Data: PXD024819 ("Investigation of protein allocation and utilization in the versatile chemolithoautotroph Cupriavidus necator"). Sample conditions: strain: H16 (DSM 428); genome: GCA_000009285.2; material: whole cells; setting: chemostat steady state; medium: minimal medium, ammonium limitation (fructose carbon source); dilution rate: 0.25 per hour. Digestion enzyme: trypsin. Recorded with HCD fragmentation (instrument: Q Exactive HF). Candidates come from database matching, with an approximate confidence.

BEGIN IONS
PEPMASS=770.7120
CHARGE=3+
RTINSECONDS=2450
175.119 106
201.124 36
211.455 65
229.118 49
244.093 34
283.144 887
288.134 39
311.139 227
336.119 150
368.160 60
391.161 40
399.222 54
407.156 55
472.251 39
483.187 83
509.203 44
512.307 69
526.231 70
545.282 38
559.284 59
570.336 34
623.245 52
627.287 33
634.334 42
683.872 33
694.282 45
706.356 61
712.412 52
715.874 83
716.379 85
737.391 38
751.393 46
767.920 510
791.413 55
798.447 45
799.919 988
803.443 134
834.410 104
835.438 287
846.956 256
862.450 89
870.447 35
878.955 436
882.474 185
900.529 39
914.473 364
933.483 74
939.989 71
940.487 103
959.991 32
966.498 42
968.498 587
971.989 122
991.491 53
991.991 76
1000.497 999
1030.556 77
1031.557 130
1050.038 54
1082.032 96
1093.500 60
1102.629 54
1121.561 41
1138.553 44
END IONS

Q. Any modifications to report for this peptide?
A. Yes, it carries oxidation on M19.

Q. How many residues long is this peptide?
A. 21 residues.

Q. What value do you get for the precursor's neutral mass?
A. M = (m/z − 1.00728) × 3 = 2309.114 Da.

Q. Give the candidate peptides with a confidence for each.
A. FYGDASAPAPSRLDVELAM(+15.99)QR [secure]

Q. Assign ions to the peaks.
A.
  1000.50 y19^2
  799.92 y14^2
  283.14 a2
  968.50 y19-CH4SO^2
  767.92 y14-CH4SO^2
  878.96 y16^2
  914.47 y17^2
  835.44 y15^2
  846.96 y16-CH4SO^2
  311.14 b2
  882.47 y17-CH4SO^2
  336.12 int YGD
  803.44 y15-CH4SO^2
  971.99 y18^2
  175.12 y1
  940.49 y18-CH4SO^2 13C
  1082.03 y20^2
  862.45 y7
  716.38 y12^2 13C
  715.87 y12^2
  483.19 b4
  991.99 y19-NH3^2
  939.99 y18-CH4SO^2
  368.16 b3
  407.16 int YGDA
  791.41 y14-NH3^2
  991.49 y19-H2O^2
  623.25 b6-H2O
  229.12 int LD
  751.39 y13^2
  694.28 b7-H2O
  798.45 y7-CH4SO
  634.33 y5
  472.25 int SRLD
  201.12 int LD-CO
  870.45 y16-NH3^2
  244.09 int GDA
  570.34 y5-CH4SO
  683.87 y12-CH4SO^2